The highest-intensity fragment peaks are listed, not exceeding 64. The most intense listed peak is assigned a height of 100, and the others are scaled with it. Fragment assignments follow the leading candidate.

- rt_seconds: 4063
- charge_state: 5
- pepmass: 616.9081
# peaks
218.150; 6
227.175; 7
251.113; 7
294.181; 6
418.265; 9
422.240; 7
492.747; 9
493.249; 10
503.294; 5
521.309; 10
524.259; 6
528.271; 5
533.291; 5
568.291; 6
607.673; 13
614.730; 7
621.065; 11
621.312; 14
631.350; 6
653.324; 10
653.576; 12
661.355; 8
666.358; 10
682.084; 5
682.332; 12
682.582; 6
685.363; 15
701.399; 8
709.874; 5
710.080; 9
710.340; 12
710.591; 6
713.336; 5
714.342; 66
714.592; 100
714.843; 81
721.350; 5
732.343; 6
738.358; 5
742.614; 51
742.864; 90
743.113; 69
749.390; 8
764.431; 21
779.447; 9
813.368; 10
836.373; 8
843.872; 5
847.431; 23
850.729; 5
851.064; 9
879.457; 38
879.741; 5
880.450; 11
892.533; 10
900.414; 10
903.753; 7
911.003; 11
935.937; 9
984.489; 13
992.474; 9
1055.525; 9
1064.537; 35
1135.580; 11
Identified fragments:
218.150	y2 +AK
418.265	y4 +SL
533.291	y5 +D
661.355	y6 +Q
847.431	y7 +W
984.489	y8 +H
492.747	y8^2
1055.525	y9 +A
528.271	y9^2
227.175	b2 +LL
721.350	b12^2
493.249	y8^2+i
Best candidate: LLEDEPRSRDETPLC(cam)TIAHWQDSLAK
Confidence: fairly confident, 90%
Other candidates: none found
PTMs: carbamidomethylation on C15; Elemental formula: C132H210N38O45S; Backbone bonds with an ion: 9 of 25; Protein match: AT-rich interactive domain-containing protein 1B (ARID1B, Q8NFD5); Location: 1988-2013; Precursor neutral mass: 3079.504 Da

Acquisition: Sample species: Homo sapiens. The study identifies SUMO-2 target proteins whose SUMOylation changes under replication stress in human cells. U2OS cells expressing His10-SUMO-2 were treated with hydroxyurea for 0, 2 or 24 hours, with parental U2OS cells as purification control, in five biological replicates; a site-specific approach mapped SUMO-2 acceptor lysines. His10-SUMO-2 conjugates purified in one step under denaturing conditions, digested, and analysed by label-free LC-MS/MS on a Q Exactive. Sample conditions: strain: U2OS; treatment: hydroxyurea; time: 24 h; extract: His10-SUMO-2 conjugate purification (denaturing). Peptides were generated by digestion with trypsin. Which fragmentation method? HCD.